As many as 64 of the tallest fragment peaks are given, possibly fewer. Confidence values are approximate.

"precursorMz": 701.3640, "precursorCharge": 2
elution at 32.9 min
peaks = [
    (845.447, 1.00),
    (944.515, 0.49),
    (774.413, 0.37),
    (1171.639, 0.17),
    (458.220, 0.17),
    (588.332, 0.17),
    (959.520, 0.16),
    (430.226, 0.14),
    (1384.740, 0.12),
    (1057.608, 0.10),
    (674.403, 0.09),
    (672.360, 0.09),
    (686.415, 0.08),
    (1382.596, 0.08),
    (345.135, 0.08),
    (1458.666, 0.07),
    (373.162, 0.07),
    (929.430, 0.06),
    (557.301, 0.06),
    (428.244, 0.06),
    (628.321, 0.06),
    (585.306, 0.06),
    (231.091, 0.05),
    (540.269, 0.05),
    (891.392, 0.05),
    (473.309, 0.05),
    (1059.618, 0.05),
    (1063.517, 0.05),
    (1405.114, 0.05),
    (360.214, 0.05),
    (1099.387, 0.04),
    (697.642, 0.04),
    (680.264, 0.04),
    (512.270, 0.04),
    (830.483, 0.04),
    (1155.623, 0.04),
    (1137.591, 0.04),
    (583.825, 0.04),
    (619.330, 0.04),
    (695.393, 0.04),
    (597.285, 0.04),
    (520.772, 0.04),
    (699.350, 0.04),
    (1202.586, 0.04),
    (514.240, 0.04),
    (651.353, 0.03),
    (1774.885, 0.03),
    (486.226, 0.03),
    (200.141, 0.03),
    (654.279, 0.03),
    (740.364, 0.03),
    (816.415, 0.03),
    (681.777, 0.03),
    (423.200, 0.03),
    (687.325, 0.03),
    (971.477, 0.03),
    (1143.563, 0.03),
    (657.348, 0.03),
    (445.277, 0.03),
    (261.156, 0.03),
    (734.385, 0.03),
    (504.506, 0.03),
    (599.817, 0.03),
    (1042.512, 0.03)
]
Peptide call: TENLVAWDIVNK
Probability: 99%
Theoretical neutral mass: 1400.7300 Da | Mass error: -11.8 ppm | Explained intensity: 57% | Bond coverage: 9 of 11 | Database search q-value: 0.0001 | Neutral mass: 1400.713 Da | Peptide ends: one end was not made by the enzyme
Fragment annotation: y2 (261.156), b3 (345.135), a4 (430.226), b4 (458.220), y4 (473.309), b5-NH3 (540.269), b5 (557.301), y5 (588.332), b6 (628.321), y6 (774.413), y7 (845.447), b8 (929.430), y8 (944.515), b9 (1042.512), y9 (1057.608), y10 (1171.639)

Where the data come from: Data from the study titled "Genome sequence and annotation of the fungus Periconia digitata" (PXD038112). Organism: Periconia digitata. Recorded for this sample: strain: Y3 (CNCM I-4278); material: mycelium. The digest was prepared with trypsin. The experiment used timsTOF Pro as its mass spectrometer.